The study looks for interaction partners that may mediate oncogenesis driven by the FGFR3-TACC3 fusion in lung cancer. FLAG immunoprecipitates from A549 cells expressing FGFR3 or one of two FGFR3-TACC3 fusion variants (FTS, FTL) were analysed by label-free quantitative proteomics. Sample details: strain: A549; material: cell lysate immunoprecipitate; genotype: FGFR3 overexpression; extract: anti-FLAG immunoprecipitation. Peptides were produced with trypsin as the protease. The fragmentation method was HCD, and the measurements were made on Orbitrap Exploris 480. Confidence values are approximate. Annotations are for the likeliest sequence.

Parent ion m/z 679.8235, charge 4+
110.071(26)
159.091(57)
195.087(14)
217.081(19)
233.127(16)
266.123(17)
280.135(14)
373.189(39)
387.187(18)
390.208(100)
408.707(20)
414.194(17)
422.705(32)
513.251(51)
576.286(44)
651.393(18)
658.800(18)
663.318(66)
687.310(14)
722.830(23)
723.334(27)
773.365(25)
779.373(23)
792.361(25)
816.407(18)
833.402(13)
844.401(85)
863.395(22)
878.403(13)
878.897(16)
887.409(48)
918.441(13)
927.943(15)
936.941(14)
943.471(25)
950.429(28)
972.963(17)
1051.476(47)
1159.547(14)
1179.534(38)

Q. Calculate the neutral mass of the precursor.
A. With 1.00728 as the proton mass, (m/z − 1.00728) × 4 = 2715.265 Da.

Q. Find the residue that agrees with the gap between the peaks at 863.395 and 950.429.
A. Subtraction gives 87.034, which matches the residue mass of serine (S) (87.032).

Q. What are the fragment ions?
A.
ion	m/z
y4	390.208
y5	576.286
y6	663.318
y7	792.361
y8	863.395
y9	950.429
y10	1051.476
y11	1179.534
y12++	658.800
y13++	687.310
y14++	722.830
y15++	779.373
y17++	887.409
y18++	936.941
b4	513.251
b6	773.365
b6++	387.187
b7	844.401
b7++	422.705
b8	943.471
b10	1159.547
b15++	833.402
y5-NH3++	280.135
y17-H2O++	878.403
y17-NH3++	878.897
y18-H2O++	927.943
b7-NH3++	414.194
b17-H2O++	918.441
a7	816.407
internal GH	195.087
internal SE	217.081
internal HQ	266.123
imm(H)	110.071
imm(W)	159.091
y14++ 13C	723.334

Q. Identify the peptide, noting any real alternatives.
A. {"NNRQPYAVSELAGHQTSAESWGTGR": 0.99}